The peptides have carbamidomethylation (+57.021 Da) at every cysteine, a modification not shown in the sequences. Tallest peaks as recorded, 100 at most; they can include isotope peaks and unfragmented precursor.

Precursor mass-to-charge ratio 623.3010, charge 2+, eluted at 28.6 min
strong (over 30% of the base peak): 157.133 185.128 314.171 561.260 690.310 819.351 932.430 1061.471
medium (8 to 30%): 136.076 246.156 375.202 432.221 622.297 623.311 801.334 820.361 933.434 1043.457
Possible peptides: {"LAELEEEGEAR": "99%"}
PTMs: none
Chemical formula: C51H84N14O22
Calculated monoisotopic mass: 1244.5885 Da
Bonds covered: 8 of 10
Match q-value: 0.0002
Observed mass: 1244.587 Da
Order not fixed by the main ion series: L1-A2, A10-R11
Ions assigned: 157.133 is a2 | 185.128 is b2 | 246.156 is y2 | 314.171 is b3 | 375.202 is y3 | 432.221 is y4 | 561.260 is y5 | 690.310 is y6 | 801.334 is y7-18 | 819.351 is y7 | 820.361 is y7 iso1 | 932.430 is y8 | 933.434 is y8 iso1 | 1043.457 is y9-18 | 1061.471 is y9

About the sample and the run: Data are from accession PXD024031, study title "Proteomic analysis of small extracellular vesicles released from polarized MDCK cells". Sample species: Canis lupus familiaris. Recorded for this sample: strain: MDCK; material: small extracellular vesicles (100,000 g pellet) from conditioned medium; medium: culture medium without fetal bovine serum. Protease used: trypsin. Analysis was carried out on Q Exactive.